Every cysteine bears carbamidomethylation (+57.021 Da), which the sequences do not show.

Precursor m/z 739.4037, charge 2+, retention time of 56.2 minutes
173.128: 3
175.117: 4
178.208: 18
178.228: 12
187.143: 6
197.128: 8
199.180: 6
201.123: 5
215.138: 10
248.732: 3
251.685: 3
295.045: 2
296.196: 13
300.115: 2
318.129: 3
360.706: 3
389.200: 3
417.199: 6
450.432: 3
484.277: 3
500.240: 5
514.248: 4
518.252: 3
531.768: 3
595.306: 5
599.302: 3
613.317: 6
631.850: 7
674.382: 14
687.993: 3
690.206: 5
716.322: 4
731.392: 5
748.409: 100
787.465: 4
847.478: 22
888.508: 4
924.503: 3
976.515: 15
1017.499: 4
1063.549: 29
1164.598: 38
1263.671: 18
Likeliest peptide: ITVTSEVPFSK(+114.04)R - near certain, 99%
Molecular formula: C65H108N18O21 | Mass error: -0.5 ppm | Bond coverage: 7 of 11 | Organism: Homo sapiens | Neutral mass: 1476.793 Da | Residues whose order the peaks leave open: I1-T2, P8-K11
Explained peaks: [(748.409, "y5"), (1164.598, "y9"), (1063.549, "y8"), (847.478, "y6"), (1263.671, "y10"), (976.515, "y7"), (296.196, "b3-H2O"), (215.138, "b2"), (197.128, "b2-H2O"), (187.143, "a2"), (613.317, "b6-H2O"), (417.199, "VTSE internal"), (731.392, "y5-NH3"), (201.123, "TV internal"), (175.117, "y1"), (484.277, "b5-H2O"), (173.128, "TV-CO internal"), (318.129, "TSE internal"), (389.200, "TVTS internal")]

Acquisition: Sample from Homo sapiens. Conditions of this sample: strain: HEK293T; material: cells; genotype: mysterin RING finger mutant (H4014N) overexpression; extract: K-ε-GG ubiquitin remnant peptide enrichment. The digest was prepared with trypsin. Acquisition details: instrument Orbitrap Fusion Lumos, fragmentation HCD.